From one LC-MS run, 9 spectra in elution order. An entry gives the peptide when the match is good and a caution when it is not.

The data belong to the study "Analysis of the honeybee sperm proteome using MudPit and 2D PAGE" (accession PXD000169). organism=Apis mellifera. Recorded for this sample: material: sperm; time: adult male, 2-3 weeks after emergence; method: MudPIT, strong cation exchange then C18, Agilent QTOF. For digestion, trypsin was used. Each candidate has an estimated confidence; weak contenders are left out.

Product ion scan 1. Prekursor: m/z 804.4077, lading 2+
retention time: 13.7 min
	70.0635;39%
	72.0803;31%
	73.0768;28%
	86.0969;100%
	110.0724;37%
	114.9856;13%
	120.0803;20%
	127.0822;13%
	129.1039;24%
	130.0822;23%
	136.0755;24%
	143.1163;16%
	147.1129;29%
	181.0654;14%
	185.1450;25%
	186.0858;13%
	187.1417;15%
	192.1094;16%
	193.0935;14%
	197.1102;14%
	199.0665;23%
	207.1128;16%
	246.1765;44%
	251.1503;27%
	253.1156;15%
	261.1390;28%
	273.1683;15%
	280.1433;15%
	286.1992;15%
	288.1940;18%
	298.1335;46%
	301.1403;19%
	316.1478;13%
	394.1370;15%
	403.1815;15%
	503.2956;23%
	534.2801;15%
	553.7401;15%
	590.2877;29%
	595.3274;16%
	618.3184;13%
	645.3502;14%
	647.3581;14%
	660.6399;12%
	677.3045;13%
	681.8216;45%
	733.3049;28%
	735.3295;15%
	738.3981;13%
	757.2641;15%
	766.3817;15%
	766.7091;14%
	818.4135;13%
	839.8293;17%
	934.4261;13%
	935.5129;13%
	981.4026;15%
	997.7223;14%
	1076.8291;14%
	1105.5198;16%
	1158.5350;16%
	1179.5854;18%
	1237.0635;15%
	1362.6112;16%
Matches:
  DTVIHSSHIDWAVK, 0.75
Interpreted peaks: imm(L/I) = 86.0969 | b3-H2O+ = 298.1335 | b12++ = 681.8216 | y2+ = 246.1765 | imm(H) = 110.0724 | imm(V) = 72.0803 | y10++ = 590.2877 | y1+ = 147.1129 | y1-H2O+ = 129.1039 | y4+ = 503.2956 | y1-NH3+ = 130.0822 | b2-H2O+ = 199.0665 | y10+ = 1179.5854 | b12+ = 1362.6112 | b10+ = 1105.5198 | b3+ = 316.1478 | y5+ = 618.3184

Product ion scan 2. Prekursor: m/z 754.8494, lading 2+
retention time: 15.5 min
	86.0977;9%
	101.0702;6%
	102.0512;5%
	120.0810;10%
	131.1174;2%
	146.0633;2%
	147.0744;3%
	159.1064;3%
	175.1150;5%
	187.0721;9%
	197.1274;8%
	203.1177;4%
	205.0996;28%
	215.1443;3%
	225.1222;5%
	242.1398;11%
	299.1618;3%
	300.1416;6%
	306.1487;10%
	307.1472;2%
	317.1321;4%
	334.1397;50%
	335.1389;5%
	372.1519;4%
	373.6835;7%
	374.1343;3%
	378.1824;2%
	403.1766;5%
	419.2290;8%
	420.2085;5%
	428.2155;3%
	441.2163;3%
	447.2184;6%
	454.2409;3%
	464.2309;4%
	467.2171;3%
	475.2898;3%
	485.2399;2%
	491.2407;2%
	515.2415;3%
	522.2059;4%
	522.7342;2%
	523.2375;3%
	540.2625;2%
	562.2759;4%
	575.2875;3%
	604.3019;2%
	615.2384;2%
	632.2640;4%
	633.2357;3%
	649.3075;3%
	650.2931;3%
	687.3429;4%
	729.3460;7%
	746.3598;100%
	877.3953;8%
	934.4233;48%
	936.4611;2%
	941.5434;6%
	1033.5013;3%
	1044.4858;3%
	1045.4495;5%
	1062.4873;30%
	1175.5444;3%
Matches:
  FGEIQGMPSAANMR, 0.99
Share of listed intensity explained: 77%
Order not shown by the fragments: F1-G2
Interpreted peaks: y7+ = 746.3598 | b3+ = 334.1397 | y9+ = 934.4233 | y10+ = 1062.4873 | b2+ = 205.0996 | y2+ = 306.1487 | imm(F) = 120.0810 | imm(L/I) = 86.0977 | internal GE = 187.0721 | y8+ = 877.3953 | a4+ = 419.2290 | y7-NH3+ = 729.3460 | y7++ = 373.6835 | b4+ = 447.2184 | imm(Q) = 101.0702 | y10-NH3+ = 1045.4495 | y1+ = 175.1150 | b3+ isotope = 335.1389 | y3+ = 420.2085 | y3-NH3+ = 403.1766 | y6-NH3+ = 632.2640 | internal QGM = 317.1321 | y5+ = 562.2759 | b5+ = 575.2875 | internal GEIQ = 428.2155 | y11+ = 1175.5444 | y6+ = 649.3075 | y10-H2O+ = 1044.4858 | y10-NH3++ = 523.2375 | y10-H2O++ = 522.7342 | y2+ isotope = 307.1472 | y4+ = 491.2407

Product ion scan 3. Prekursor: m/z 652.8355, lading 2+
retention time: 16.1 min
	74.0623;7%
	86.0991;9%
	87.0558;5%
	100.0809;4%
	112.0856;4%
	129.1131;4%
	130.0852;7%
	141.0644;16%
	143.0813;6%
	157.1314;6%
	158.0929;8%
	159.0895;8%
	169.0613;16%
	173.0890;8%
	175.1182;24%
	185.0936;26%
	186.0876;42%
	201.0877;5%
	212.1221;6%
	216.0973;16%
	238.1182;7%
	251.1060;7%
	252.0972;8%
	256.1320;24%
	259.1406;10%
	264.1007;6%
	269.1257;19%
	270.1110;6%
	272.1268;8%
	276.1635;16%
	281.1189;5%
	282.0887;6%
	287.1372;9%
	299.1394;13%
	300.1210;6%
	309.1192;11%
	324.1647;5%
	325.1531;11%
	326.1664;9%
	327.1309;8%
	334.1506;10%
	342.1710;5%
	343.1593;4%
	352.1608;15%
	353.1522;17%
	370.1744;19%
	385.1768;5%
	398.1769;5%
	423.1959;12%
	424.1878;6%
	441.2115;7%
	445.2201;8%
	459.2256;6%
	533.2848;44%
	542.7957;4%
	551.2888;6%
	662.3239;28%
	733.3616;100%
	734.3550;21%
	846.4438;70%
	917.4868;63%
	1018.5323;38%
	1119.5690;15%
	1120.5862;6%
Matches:
  ANTTAIAEAWTR, 0.99
Share of listed intensity explained: 70%
Protein match: Tubulin alpha chain (LOC724291, A0A7M7MT55)
Order not shown by the fragments: A1-N2, A9-W10
Interpreted peaks: y6+ = 733.3616 | y7+ = 846.4438 | y8+ = 917.4868 | y4+ = 533.2848 | b2+ = 186.0876 | y9+ = 1018.5323 | y5+ = 662.3239 | y1+ = 175.1182 | y6+ isotope = 734.3550 | b3-H2O+ = 269.1257 | b4-H2O+ = 370.1744 | internal NT = 216.0973 | y2+ = 276.1635 | b2-NH3+ = 169.0613 | y10+ = 1119.5690 | a3+ = 259.1406 | imm(L/I) = 86.0991 | b3+ = 287.1372 | imm(W) = 159.0895 | internal AEA = 272.1268 | internal TA = 173.0890 | a2+ = 158.0929 | y3-NH3+ = 445.2201 | imm(T) = 74.0623 | b5-H2O+ = 441.2115 | b3-NH3+ = 270.1110 | y10+ isotope = 1120.5862 | y10-H2O++ = 551.2888 | b5+ = 459.2256 | imm(N) = 87.0558 | internal AE = 201.0877 | imm(R) = 129.1131 | imm(R-NH3) = 112.0856

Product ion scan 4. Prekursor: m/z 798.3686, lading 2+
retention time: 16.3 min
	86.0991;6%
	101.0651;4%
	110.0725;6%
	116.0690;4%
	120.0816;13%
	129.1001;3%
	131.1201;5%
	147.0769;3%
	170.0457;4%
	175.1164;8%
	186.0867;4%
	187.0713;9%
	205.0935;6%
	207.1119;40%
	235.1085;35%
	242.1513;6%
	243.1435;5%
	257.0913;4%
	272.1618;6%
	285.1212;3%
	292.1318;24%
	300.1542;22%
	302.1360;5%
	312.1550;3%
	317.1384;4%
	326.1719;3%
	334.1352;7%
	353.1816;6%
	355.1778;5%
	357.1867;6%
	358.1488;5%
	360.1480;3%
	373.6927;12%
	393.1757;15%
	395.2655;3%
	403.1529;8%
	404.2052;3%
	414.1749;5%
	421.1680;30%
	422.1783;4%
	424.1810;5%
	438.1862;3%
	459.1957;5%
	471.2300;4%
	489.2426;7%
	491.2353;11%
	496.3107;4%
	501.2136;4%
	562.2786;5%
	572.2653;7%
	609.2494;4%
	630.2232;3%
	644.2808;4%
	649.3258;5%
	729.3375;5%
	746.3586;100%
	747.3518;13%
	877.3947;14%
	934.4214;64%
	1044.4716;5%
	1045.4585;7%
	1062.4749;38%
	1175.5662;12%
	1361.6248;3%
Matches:
  SFGEIQGMPSAANMR, 0.99
Share of listed intensity explained: 80%
Order not shown by the fragments: S1-F2, A12-M14
Interpreted peaks: y7+ = 746.3586 | y9+ = 934.4214 | a2+ = 207.1119 | y10+ = 1062.4749 | b2+ = 235.1085 | b4+ = 421.1680 | b3+ = 292.1318 | internal GEI = 300.1542 | a4+ = 393.1757 | y8+ = 877.3947 | imm(F) = 120.0816 | y7+ isotope = 747.3518 | y7++ = 373.6927 | y11+ = 1175.5662 | y4+ = 491.2353 | internal GE = 187.0713 | y1+ = 175.1164 | b4-H2O+ = 403.1529 | internal FGE = 334.1352 | y10-NH3+ = 1045.4585 | internal IQ = 242.1513 | imm(L/I) = 86.0991 | internal FG = 205.0935 | y5+ = 562.2786 | y6+ = 649.3258 | y9-NH3++ = 459.1957 | y10-H2O+ = 1044.4716 | internal QGMP = 414.1749 | y7-NH3+ = 729.3375 | internal QG = 186.0867 | b4+ isotope = 422.1783 | b6-H2O+ = 644.2808 | y13+ = 1361.6248

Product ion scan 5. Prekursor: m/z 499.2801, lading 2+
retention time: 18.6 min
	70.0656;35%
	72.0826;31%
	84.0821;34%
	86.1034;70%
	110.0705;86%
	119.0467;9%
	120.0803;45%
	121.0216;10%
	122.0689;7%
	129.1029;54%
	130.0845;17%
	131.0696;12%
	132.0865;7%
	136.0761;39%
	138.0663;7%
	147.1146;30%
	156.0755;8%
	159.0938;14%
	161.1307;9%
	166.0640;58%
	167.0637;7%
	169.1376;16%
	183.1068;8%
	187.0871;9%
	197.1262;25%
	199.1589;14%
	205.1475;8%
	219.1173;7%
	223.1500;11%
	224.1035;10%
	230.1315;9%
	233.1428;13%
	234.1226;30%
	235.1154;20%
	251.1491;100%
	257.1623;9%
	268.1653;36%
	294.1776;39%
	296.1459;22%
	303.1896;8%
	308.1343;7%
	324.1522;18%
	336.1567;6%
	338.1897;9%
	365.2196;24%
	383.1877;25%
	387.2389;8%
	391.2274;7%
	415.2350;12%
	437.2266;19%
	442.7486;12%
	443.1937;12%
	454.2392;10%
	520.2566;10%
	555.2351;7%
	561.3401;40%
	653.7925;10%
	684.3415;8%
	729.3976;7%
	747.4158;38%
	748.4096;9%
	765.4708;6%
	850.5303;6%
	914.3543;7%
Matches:
  IHWPVAFK, 0.90
Share of listed intensity explained: 57%
Protein match: Aldose reductase (551968, A0A7M7RB96)
Order not shown by the fragments: P4-V5
Interpreted peaks: b2+ = 251.1491 | imm(H) = 110.0705 | y1-H2O+ = 129.1029 | imm(F) = 120.0803 | y5+ = 561.3401 | y2+ = 294.1776 | y6+ = 747.4158 | internal PVA = 268.1653 | imm(P) = 70.0656 | imm(K-NH3) = 84.0821 | imm(V) = 72.0826 | y1+ = 147.1146 | internal PV = 197.1262 | y3+ = 365.2196 | b3+ = 437.2266 | y1-NH3+ = 130.0845 | imm(W) = 159.0938 | b2-H2O+ = 233.1428 | y7++ = 442.7486 | internal PVAF = 415.2350 | a2+ = 223.1500 | internal WPVA = 454.2392 | y6+ isotope = 748.4096

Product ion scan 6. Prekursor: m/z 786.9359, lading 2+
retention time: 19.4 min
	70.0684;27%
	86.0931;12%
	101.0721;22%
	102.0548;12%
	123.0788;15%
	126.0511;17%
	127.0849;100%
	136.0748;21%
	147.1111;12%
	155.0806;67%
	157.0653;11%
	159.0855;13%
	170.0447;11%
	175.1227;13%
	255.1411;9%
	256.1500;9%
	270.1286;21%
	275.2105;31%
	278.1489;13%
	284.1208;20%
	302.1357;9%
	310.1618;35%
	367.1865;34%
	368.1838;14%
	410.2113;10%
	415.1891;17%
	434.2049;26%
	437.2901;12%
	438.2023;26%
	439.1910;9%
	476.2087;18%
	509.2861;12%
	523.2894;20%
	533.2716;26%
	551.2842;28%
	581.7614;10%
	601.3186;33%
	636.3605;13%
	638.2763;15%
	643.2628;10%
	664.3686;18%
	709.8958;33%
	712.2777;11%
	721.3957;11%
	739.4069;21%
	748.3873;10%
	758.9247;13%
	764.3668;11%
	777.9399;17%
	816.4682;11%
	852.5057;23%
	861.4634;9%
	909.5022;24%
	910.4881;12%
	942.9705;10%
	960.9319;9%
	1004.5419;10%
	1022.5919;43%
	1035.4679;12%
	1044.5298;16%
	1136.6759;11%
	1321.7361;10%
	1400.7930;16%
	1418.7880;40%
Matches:
  GPPDAILGLTEAYKK, 0.99
Share of listed intensity explained: 53%
Protein match: Aspartate aminotransferase (412675, A0A7M7R6C8)
Order not shown by the fragments: G1-P2, D4-A5, T10-Y13
Interpreted peaks: a2+ = 127.0849 | b2+ = 155.0806 | y9+ = 1022.5919 | y13+ = 1418.7880 | y13++ = 709.8958 | y2+ = 275.2105 | b6+ = 551.2842 | b5+ = 438.2023 | b6-H2O+ = 533.2716 | y8+ = 909.5022 | y7+ = 852.5057 | y6+ = 739.4069 | imm(Y) = 136.0748 | internal PDA = 284.1208 | a6+ = 523.2894 | b7+ = 664.3686 | p-H2O++ = 777.9399 | y13-H2O+ = 1400.7930 | y1+ = 147.1111 | imm(E) = 102.0548 | b8+ = 721.3957 | b9-H2O+ = 816.4682 | a5+ = 410.2113 | y12+ = 1321.7361 | internal TEA = 302.1357

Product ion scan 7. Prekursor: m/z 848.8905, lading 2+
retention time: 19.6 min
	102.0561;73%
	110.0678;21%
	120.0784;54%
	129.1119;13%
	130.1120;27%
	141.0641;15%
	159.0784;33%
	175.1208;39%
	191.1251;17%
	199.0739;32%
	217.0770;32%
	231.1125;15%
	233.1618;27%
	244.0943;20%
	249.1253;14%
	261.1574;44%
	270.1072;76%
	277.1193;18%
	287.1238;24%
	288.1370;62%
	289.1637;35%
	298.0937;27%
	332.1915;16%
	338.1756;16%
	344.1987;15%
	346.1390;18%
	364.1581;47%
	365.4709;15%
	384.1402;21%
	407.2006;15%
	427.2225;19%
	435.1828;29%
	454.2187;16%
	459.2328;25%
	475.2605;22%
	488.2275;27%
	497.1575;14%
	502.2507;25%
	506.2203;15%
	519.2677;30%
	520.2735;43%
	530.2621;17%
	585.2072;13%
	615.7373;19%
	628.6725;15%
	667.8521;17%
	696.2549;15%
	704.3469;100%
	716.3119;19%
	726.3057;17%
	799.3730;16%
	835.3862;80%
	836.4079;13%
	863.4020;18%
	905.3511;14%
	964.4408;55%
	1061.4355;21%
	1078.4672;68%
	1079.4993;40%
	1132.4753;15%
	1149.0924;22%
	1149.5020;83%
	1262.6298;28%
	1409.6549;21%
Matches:
  ASEFLANEMGQMVNR, 0.99
Share of listed intensity explained: 60%
Protein match: Glycerol-3-phosphate dehydrogenase (LOC551904, A0A7M7MM53)
Order not shown by the fragments: A1-S2, G10-Q11, M12-V13
Interpreted peaks: y6+ = 704.3469 | y10+ = 1149.5020 | y7+ = 835.3862 | b3-H2O+ = 270.1072 | imm(E) = 102.0561 | y9+ = 1078.4672 | y8+ = 964.4408 | imm(F) = 120.0784 | internal FL = 261.1574 | y1+ = 175.1208 | y2+ = 289.1637 | b2+ = 159.0784 | internal SE-H2O = 199.0739 | internal SE = 217.0770 | y4+ = 519.2677 | b4+ = 435.1828 | internal FL-CO = 233.1618 | y4-NH3+ = 502.2507 | y12+ = 1409.6549 | y9-NH3+ = 1061.4355 | internal NE = 244.0943 | b7-NH3+ = 716.3119 | internal EF = 277.1193 | b5-H2O+ = 530.2621 | internal FLA = 332.1915 | y10-NH3+ = 1132.4753 | b2-H2O+ = 141.0641 | internal MV = 231.1125 | internal EF-CO = 249.1253 | imm(R) = 129.1119

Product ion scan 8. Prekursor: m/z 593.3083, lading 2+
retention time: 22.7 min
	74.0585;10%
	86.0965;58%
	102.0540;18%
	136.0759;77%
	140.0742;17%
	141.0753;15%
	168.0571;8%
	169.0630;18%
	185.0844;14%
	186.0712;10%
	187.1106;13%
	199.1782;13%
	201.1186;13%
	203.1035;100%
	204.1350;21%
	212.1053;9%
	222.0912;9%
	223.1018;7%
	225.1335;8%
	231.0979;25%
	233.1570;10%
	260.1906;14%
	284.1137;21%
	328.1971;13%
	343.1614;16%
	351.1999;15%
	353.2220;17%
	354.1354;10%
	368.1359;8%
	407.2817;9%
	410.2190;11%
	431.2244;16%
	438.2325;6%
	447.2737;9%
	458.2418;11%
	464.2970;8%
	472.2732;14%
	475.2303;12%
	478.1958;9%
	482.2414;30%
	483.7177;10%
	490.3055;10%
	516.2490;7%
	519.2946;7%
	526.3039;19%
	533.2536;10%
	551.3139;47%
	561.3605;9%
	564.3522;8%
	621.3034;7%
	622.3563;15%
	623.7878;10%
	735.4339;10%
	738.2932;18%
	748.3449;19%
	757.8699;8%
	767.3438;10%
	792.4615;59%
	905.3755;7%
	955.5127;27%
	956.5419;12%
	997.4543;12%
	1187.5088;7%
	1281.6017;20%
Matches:
  TEYGIASLFGK, 0.99
Share of listed intensity explained: 47%
Protein match: Uncharacterized protein LOC409180 isoform X1 (LOC409180, A0A7M7IMH5)
Order not shown by the fragments: T1-E2, G10-K11
Interpreted peaks: a2+ = 203.1035 | imm(Y) = 136.0759 | y8+ = 792.4615 | imm(L/I) = 86.0965 | y5+ = 551.3139 | y9+ = 955.5127 | b2+ = 231.0979 | y2+ = 204.1350 | imm(E) = 102.0540 | y3+ = 351.1999 | y6+ = 622.3563 | y2-NH3+ = 187.1106 | a1+ = 74.0585 | y7+ = 735.4339 | y4-NH3+ = 447.2737 | y4+ = 464.2970

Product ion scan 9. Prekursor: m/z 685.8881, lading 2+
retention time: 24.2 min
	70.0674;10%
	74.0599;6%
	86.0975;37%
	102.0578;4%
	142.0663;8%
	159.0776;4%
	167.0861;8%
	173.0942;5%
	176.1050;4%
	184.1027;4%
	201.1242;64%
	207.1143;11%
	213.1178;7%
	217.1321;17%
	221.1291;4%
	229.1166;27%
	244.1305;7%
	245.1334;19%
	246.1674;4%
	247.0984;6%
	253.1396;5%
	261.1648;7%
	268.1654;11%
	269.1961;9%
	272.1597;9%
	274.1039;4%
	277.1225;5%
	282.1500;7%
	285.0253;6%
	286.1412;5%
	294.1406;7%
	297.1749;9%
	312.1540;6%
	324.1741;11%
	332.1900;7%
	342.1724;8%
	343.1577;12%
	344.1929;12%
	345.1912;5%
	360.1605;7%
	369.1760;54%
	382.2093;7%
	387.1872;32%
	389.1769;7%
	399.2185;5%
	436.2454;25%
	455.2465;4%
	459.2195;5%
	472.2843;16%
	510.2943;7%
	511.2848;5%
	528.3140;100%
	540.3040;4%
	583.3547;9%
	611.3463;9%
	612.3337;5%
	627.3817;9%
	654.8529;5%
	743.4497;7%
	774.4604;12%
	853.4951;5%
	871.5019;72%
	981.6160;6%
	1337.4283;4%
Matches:
  DITGLPFVPVANK, 0.99
Share of listed intensity explained: 65%
Protein match: fumarate hydratase (LOC724321, A0A7M7MPS0)
Order not shown by the fragments: D1-I2, T3-G4, P9-V10, N12-K13
Interpreted peaks: y5+ = 528.3140 | y8+ = 871.5019 | a2+ = 201.1242 | b4-H2O+ = 369.1760 | imm(L/I) = 86.0975 | b4+ = 387.1872 | b2+ = 229.1166 | y8++ = 436.2454 | internal PFV = 344.1929 | y7+ = 774.4604 | internal GLP = 268.1654 | imm(P) = 70.0674 | y6+ = 627.3817 | internal PFVPVA = 611.3463 | internal ITG = 272.1597 | y3+ = 332.1900 | y2+ = 261.1648 | y2-NH3+ = 244.1305 | internal PVAN = 382.2093 | b3-H2O+ = 312.1540 | imm(T) = 74.0599 | internal PFV isotope = 345.1912 | y5-NH3+ = 511.2848 | internal TG = 159.0776